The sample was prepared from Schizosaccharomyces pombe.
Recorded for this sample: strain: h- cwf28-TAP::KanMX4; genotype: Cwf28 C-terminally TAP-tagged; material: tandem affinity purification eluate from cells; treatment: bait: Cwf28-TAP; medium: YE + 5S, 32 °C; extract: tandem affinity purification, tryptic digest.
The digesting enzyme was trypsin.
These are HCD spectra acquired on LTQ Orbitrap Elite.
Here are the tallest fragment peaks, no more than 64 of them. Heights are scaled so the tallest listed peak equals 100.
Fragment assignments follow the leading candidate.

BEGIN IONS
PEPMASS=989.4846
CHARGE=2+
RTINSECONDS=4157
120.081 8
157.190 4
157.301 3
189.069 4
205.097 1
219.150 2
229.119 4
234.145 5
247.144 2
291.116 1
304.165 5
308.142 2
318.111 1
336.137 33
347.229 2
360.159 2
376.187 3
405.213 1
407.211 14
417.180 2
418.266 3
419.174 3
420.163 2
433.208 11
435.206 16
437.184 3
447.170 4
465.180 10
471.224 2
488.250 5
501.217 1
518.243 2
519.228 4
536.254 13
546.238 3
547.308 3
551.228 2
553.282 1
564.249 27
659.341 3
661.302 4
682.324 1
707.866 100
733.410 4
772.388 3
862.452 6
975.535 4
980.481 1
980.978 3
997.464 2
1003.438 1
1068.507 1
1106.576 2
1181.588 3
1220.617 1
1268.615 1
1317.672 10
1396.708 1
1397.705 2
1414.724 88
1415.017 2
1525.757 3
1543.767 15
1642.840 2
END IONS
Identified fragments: 234.145 = y2 | 347.229 = y3 | 418.266 = y4 | 547.308 = y5 | 733.410 = y7 | 862.452 = y8 | 975.535 = y9 | 1106.576 = y10 | 1220.617 = y11 | 1317.672 = y12 | 659.341 = y12^2 | 1414.724 = y13 | 707.866 = y13^2 | 1543.767 = y14 | 772.388 = y14^2 | 1642.840 = y15 | 189.069 = b2 | 336.137 = b3 | 435.206 = b4 | 564.249 = b5 | 661.302 = b6 | 1003.438 = b9 | 1396.708 = y13-18 | 1397.705 = y13-17 | 1525.757 = y14-18 | 546.238 = b5-18 | 308.142 = a3 | 407.211 = a4 | 536.254 = a5 | 980.481 = parent-18^2 | 980.978 = parent-17^2 | 205.097 = GF internal | 219.150 = FV-28 internal | 229.119 = VE internal | 247.144 = FV internal | 304.165 = GFV internal | 376.187 = FVE internal | 433.208 = GFVE internal | 553.282 = PPNMI internal | 682.324 = PPNMIE internal | 120.081 = imm. F
Top candidate: MGFVEPPNMIESVEALSK, probability 0.99
Theoretical neutral mass: 1976.9587 Da
Mass error: -2.1 ppm
Share of listed intensity explained: 87%
Organism: Schizosaccharomyces pombe